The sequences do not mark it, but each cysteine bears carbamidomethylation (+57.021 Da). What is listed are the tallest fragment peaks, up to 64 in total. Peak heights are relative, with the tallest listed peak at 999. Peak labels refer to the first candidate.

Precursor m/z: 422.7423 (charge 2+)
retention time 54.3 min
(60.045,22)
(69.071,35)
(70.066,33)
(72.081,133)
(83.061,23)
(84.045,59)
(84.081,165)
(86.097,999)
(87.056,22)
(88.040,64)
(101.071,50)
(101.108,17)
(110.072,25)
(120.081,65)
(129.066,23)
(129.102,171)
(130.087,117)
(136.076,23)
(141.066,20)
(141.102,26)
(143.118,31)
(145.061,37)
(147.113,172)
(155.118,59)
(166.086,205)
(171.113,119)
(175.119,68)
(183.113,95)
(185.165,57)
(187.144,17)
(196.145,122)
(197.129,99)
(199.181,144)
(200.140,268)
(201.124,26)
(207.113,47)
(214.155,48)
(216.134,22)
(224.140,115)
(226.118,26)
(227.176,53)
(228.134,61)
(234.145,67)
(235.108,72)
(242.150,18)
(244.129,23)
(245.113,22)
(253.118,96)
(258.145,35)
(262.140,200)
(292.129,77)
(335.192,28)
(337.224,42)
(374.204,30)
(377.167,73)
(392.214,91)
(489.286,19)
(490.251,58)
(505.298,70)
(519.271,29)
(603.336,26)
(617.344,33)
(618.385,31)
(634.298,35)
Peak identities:
| m/z | ion |
|---|---|
| 147.11 | y1 +K |
| 262.14 | y2 +D |
| 377.17 | y3 +D |
| 490.25 | y4 +L |
| 603.34 | y5 +I |
| 242.15 | b2 +QL |
| 129.10 | y1-H2O |
| 130.09 | y1-NH3 |
| 244.13 | y2-H2O |
| 245.11 | y2-NH3 |
| 224.14 | b2-H2O |
| 337.22 | b3-H2O |
| 101.07 | a1 |
| 214.16 | a2 |
| 84.05 | imm. Q-NH3 |
| 84.08 | imm. K-NH3 |
| 86.10 | imm. L/I |
| 88.04 | imm. D |
| 101.11 | imm. K |
Peptide: QLILDDK [0.98]
Modified residues: none | Elemental formula: C37H65N9O13 | Calculated mass: 843.4702 Da | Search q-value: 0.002 | Taxon: Staphylococcus aureus | Neutral mass: 843.470 Da | Stretches of unproven order: Q1-L2

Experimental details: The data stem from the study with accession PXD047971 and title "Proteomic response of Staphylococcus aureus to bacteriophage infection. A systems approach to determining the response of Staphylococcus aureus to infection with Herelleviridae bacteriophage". The sample derives from Staphylococcus aureus. Recorded for this sample: strain: SA191REV (sequence type 239); material: cells; medium: LB. The enzyme used for digestion was trypsin. Note that the instrument was Q Exactive HF.